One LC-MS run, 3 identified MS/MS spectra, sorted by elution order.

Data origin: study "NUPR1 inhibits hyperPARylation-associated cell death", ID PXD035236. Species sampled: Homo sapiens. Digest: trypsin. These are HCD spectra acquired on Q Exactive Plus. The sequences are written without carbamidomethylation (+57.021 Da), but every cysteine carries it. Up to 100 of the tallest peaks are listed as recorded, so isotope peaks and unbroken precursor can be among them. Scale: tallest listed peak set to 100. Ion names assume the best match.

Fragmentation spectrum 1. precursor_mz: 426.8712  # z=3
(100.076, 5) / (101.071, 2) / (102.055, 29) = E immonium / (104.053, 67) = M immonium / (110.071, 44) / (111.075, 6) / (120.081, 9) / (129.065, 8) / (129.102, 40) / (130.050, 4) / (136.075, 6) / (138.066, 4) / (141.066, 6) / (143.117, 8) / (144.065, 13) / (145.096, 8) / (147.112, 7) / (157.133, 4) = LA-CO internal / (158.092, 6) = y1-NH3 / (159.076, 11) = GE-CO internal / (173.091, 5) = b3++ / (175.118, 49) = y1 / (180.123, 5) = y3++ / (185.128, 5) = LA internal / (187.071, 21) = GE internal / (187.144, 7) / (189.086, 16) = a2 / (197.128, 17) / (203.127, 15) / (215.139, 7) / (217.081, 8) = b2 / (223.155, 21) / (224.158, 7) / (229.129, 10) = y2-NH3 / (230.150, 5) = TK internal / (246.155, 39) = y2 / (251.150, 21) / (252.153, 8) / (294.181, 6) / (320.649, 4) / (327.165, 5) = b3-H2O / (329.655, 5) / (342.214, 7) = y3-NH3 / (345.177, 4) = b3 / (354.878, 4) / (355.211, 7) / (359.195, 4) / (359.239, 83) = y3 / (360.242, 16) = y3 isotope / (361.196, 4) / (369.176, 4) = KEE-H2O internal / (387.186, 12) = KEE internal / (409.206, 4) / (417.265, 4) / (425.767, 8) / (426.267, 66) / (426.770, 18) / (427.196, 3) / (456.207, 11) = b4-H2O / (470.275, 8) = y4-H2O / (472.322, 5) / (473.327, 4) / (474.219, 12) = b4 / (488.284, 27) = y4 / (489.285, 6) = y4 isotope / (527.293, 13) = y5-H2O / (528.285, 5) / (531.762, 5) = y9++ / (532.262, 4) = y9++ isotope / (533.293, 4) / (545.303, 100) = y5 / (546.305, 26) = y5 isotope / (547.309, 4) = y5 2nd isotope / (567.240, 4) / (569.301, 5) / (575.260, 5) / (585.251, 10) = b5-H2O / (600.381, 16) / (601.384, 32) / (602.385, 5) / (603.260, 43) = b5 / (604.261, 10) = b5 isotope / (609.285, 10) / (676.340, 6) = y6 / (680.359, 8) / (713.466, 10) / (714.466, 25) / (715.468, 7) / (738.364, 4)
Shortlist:
1. DTKEEMGELAR | 0.99
PTMs: none | Theoretical neutral mass: 1277.5922 Da | Share of listed intensity explained: 56% | Order not shown by the fragments: D1-T2

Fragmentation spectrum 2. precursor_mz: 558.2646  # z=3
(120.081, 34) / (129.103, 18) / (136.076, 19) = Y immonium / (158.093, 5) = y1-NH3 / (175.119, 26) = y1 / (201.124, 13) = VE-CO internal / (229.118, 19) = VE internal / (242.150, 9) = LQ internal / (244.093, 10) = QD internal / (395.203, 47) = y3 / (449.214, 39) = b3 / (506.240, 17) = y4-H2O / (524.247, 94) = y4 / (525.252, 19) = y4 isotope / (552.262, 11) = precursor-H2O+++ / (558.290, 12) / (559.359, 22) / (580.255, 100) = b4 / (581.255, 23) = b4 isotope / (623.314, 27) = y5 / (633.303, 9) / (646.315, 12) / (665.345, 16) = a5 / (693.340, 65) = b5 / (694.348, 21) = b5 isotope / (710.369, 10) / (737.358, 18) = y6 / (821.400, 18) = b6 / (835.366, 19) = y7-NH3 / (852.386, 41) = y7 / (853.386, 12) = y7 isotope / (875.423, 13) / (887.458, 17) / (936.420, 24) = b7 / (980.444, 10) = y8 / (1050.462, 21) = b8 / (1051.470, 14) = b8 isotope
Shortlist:
1. RYEMLQDNVEGYR | 0.99
PTMs: none | Theoretical neutral mass: 1671.7675 Da | Share of listed intensity explained: 84% | Order not shown by the fragments: R1-E3, G11-Y12

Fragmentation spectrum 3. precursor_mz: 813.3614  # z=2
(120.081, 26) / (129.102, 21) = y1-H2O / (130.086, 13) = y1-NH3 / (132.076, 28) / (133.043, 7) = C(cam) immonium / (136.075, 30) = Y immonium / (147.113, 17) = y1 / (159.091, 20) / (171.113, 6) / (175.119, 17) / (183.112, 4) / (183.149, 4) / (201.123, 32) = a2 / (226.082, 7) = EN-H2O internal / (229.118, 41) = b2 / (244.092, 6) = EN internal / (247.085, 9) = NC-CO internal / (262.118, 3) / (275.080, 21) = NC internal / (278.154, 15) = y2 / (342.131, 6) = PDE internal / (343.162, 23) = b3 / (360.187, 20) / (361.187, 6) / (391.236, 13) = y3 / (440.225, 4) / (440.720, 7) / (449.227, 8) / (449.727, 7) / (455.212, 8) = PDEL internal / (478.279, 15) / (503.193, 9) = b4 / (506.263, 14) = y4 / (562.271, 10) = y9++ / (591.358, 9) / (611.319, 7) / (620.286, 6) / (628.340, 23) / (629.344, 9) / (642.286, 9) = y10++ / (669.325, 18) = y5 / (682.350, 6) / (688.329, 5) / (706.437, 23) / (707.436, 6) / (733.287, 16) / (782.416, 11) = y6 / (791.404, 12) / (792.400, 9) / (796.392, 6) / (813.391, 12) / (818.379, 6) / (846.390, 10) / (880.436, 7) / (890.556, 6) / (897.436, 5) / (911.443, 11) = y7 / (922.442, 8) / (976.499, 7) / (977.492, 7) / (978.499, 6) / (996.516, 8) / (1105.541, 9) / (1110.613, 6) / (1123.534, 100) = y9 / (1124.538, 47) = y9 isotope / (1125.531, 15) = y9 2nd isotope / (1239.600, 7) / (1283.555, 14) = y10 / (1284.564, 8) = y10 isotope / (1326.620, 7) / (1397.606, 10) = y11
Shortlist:
1. VENCPDELYDIMK | 0.99
PTMs: only the fixed ones | Theoretical neutral mass: 1624.7113 Da | Share of listed intensity explained: 56% | Order not shown by the fragments: V1-E2, P5-D6